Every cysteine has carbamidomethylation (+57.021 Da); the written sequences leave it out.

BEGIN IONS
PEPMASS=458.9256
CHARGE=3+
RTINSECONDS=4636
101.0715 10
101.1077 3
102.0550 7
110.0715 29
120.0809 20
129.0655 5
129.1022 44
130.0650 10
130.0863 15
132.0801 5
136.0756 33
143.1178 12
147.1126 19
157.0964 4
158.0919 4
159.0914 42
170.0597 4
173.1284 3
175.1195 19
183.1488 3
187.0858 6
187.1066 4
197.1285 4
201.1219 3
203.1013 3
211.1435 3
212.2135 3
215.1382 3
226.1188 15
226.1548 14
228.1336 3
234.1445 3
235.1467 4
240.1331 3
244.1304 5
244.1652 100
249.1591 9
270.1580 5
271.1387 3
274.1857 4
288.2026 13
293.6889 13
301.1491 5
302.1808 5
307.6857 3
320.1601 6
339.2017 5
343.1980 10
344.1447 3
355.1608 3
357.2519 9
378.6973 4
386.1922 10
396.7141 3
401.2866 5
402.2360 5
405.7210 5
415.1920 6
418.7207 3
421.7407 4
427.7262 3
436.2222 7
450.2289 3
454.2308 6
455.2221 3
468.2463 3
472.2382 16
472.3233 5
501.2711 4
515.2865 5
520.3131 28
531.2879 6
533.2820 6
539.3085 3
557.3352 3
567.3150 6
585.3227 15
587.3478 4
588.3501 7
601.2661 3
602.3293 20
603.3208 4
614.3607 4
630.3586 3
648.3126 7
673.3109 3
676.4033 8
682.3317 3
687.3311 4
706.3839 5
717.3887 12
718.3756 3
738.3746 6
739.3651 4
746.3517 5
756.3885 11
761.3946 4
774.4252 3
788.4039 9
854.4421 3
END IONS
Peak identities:
* 147.1126 = y1
* 244.1652 = y2
* 357.2519 = y3
* 520.3131 = y4
* 676.4033 = y6
* 244.1304 = b2
* 343.1980 = b3
* 472.2382 = b4
* 585.3227 = b5
* 756.3885 = b7
* 378.6973 = b7^2
* 129.1022 = y1-H2O
* 130.0863 = y1-NH3
* 226.1548 = y2-H2O
* 226.1188 = b2-H2O
* 454.2308 = b4-H2O
* 567.3150 = b5-H2O
* 738.3746 = b7-H2O
* 739.3651 = b7-NH3
* 101.1077 = a1
* 271.1387 = int NGV
* 320.1601 = int GVY
* 344.1447 = int DVE
* 102.0550 = immonium E
* 136.0756 = immonium Y
Sequence: KDVELNGVYIPK, probability 99%
Mods: none
Monoisotopic mass: 1373.7555 Da
Explained intensity: 45%
Neutral mass: 1373.755 Da
Order not shown by the fragments: K1-D2

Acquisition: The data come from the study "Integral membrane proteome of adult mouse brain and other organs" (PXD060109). Sampled organism(s): Mus musculus. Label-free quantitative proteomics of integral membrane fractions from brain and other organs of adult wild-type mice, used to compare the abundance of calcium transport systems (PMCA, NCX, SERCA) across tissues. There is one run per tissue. Conditions of this sample: genotype: wild type; material: intestine; extract: integral membrane fraction (carbonate-extracted); time: adult. Digestion protease: trypsin.